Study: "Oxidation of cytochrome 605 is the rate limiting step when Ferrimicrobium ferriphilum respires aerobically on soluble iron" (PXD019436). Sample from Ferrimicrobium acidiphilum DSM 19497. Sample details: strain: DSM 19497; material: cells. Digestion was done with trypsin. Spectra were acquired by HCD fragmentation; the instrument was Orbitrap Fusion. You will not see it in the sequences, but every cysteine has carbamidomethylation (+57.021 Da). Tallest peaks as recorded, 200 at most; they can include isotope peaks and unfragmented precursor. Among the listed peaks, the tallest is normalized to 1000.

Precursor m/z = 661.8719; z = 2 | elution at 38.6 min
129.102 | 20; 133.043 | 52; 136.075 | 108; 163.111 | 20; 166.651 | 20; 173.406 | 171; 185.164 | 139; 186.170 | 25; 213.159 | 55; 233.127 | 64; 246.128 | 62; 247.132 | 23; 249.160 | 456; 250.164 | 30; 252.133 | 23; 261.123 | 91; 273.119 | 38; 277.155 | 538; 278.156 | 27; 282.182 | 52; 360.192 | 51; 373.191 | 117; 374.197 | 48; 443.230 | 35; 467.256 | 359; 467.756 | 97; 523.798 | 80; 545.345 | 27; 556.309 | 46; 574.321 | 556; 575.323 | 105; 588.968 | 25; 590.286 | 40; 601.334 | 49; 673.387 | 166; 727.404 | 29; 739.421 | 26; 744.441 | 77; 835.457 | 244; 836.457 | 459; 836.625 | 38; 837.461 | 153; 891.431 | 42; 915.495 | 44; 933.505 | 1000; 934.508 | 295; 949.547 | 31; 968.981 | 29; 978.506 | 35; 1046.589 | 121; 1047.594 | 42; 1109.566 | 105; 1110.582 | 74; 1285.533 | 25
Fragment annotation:
574.321 y6+
673.387 y7+ +V
836.457 y8+ +Y
933.505 y9+ +P
467.256 y9++
1046.589 y10+ +L
523.798 y10++
277.155 b2+ +LY
129.102 y1-H2O+
556.309 y6-H2O+
915.495 y9-H2O+
249.160 a2+
233.127 int. PY-CO
261.123 int. PY
360.192 int. PYV
136.075 imm. Y
250.164 a2+ isotope
278.156 b2+ isotope
467.756 y9++ isotope
575.323 y6+ isotope
837.461 y8+ isotope
934.508 y9+ isotope
1047.594 y10+ isotope
Assignment: LYLPYVPTAGTK [90%]
Theoretical neutral mass: 1321.7282 Da
Precursor error: +0.8 ppm
Explained intensity: 73%
Backbone bonds with an ion: 5 of 11
Protein match: IgGFc-binding protein N-terminal domain-containing protein (FEAC_00790, A0A0D8FYY6)
Organism: Ferrimicrobium acidiphilum
Measured neutral mass: 1321.729 Da
Order not shown by the fragments: L1-Y2, P7-K12